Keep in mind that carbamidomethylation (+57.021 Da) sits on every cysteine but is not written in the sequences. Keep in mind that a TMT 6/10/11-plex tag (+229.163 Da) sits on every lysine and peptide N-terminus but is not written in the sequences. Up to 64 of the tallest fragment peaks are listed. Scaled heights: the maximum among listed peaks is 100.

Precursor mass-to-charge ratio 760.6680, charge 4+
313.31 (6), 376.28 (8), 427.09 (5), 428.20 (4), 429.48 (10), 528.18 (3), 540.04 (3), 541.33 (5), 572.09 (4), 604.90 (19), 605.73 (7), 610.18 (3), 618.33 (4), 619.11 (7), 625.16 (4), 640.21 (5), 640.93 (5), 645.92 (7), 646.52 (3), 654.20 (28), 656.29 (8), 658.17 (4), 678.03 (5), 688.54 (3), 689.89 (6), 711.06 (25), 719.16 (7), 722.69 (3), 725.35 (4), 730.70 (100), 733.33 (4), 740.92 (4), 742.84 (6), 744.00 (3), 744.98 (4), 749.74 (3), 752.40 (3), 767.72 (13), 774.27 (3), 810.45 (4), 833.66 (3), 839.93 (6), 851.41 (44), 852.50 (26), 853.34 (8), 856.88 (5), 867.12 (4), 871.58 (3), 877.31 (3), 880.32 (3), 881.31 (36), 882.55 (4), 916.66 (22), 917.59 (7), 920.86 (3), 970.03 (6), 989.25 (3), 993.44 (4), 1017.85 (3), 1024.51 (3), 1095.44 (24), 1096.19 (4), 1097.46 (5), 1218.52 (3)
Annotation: 427.09 = y3 +FM[Oxidation]N | 851.41 = y7 | 604.90 = y8^2 +K | 810.45 = y12^2 | 867.12 = y13^2 +L | 752.40 = b4 | 880.32 = b5 +Q | 993.44 = b6 +I | 654.20 = b9^2 +NEA | 711.06 = b10^2 +L | 767.72 = b11^2 +L | 881.31 = b13^2 +QV | 916.66 = b14^2 +A | 1095.44 = b15^2 +K | 852.50 = y7 isotope
First choice: FMPFQINEALLQVAKPDVIFM[Oxidation]N (0.99)
Mods: oxidation on M21 | Calculated monoisotopic mass: 3038.6379 Da | Error: +1.6 ppm | Bond coverage: 10 of 21 | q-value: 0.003 | Protein match: ornithine carbamoyltransferase (PAPYR_1385, A0ABQ8UXT3) | Protein's organism: Paratrimastix pyriformis | Measured neutral mass: 3038.643 Da | Cleavage: one end was not made by the enzyme

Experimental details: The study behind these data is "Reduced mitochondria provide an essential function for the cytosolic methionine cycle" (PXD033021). The material is from Paratrimastix pyriformis. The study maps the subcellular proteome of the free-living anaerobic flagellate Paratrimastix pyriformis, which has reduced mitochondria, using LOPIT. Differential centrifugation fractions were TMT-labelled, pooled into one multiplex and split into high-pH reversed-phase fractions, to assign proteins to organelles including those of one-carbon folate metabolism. Conditions of this sample: material: cells; tmt channels: differential centrifugation subcellular fractions (LOPIT). Cleaved with trypsin. For these measurements the instrument was Orbitrap Fusion and fragmentation was done by CID. Expect fragment mass errors of up to 0.5 m/z.